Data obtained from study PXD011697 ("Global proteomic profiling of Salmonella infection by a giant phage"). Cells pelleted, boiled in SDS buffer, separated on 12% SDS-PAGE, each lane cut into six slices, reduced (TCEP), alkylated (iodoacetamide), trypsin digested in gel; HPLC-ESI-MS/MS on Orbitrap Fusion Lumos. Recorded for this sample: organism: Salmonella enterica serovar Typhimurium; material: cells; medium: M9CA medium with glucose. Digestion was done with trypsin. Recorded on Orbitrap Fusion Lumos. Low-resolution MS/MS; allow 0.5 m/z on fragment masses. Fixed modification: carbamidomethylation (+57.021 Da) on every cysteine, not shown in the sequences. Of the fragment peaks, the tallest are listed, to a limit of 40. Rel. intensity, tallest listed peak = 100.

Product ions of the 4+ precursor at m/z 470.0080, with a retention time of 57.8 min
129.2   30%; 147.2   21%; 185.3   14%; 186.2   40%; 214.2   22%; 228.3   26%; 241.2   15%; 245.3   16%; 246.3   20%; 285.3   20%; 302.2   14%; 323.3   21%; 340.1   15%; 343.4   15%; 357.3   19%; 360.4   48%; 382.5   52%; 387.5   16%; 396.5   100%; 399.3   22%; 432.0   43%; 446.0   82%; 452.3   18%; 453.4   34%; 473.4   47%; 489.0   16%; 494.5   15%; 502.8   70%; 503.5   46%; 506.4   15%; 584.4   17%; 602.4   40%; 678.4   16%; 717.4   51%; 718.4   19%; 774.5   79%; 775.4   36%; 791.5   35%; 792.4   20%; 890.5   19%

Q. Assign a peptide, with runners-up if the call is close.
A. VKHPSEIVNVGDEINVK (99%)

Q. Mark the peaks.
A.
- 147.2: y(1)
- 246.3: y(2)
- 360.4: y(3)
- 473.4: y(4)
- 602.4: y(5)
- 717.4: y(6)
- 774.5: y(7)
- 494.5: y(9)(2+)
- 678.4: b(6)
- 791.5: b(7)
- 396.5: b(7)(2+)
- 890.5: b(8)
- 446.0: b(8)(2+)
- 502.8: b(9)(2+)
- 129.2: y(1)-H2O
- 584.4: y(5)-H2O
- 228.3: b(2) or y(2)-H2O
- 718.4: y(6)+i
- 775.4: y(7)+i
- 792.4: b(7)+i

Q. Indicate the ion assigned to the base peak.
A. At m/z 396.5 the ion is b(7)(2+), which denotes the first 7 residues (VKHPSEI), charge 2+.

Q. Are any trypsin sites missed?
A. 1, after K2.